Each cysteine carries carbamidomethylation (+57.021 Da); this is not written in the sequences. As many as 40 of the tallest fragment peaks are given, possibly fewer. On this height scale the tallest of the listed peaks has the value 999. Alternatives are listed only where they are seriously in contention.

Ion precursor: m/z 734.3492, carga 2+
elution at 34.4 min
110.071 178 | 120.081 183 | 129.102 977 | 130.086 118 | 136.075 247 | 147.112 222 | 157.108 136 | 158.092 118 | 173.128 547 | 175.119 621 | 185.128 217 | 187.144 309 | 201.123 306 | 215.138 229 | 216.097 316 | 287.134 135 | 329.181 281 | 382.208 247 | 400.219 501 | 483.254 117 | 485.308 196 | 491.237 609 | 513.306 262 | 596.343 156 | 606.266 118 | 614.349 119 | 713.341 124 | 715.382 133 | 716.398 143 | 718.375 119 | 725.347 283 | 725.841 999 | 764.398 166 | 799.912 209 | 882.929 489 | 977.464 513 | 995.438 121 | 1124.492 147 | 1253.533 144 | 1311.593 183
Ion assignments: Imm-Y (136.075), y1-18 (157.108), y1-17 (158.092), y1 (175.119), y4 (491.237), y5 (606.266), b7-18 (715.382), parent-18^2 (725.347), parent-17^2 (725.841), b9 (977.464), y12 (1311.593)
Peptide matches:
  RGLYGVSEDCVGR	strong
PTMs: only the fixed ones
Elemental formula: C60H98N20O21S
Precursor mass error: -6.6 ppm
Measured neutral mass: 1466.684 Da

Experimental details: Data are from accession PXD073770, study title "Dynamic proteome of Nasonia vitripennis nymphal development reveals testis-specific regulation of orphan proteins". Sample from Nasonia vitripennis. Enzymatic digestion was performed using trypsin. Note that the instrument was Q Exactive HF.